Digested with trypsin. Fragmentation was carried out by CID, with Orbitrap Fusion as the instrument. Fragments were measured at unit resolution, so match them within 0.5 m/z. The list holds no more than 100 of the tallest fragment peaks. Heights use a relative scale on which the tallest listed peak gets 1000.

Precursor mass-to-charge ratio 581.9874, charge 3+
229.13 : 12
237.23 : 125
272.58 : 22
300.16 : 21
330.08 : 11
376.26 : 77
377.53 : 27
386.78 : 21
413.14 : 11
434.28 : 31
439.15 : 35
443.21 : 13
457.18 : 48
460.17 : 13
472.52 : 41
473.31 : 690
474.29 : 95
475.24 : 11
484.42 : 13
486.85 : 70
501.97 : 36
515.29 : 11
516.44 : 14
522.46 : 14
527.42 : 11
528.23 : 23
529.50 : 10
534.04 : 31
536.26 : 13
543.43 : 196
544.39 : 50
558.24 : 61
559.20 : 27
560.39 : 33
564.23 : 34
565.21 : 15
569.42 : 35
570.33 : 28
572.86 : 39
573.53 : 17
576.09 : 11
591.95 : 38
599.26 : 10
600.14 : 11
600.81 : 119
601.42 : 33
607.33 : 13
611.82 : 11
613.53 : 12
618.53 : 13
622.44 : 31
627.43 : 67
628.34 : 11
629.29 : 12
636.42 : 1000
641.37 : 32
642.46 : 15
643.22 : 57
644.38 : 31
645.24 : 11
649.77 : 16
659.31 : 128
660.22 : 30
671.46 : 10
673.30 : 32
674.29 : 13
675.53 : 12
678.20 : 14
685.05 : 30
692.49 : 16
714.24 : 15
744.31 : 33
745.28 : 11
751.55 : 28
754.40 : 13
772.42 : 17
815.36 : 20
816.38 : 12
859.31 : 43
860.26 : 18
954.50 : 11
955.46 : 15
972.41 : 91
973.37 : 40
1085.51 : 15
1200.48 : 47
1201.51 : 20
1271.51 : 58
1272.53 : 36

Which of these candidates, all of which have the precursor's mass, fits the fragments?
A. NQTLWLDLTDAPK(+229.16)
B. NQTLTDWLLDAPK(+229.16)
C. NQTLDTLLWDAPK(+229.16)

Answer: B

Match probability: 0.99
Ion assignments: y1 = 376.26, y2 = 473.31, y2 2+ = 237.23, y3 2+ = 272.58, y4 = 659.31, y5 2+ = 386.78, y11 2+ = 751.55, y12 2+ = 815.36, b4 = 457.18, b5 = 558.24, b6 = 673.30, b7 = 859.31, b8 = 972.41, b8 2+ = 486.85, b9 2+ = 543.43, b10 = 1200.48, b10 2+ = 600.81, b11 = 1271.51, b11 2+ = 636.42, y4-H2O = 641.37, b4-H2O = 439.15, y2 13C = 474.29, b5 13C = 559.20, y4-H2O 13C = 642.46, y4 13C = 660.22, b6 13C = 674.29, b7 13C = 860.26, b8 13C = 973.37, b10 13C = 1201.51, b11 13C = 1272.53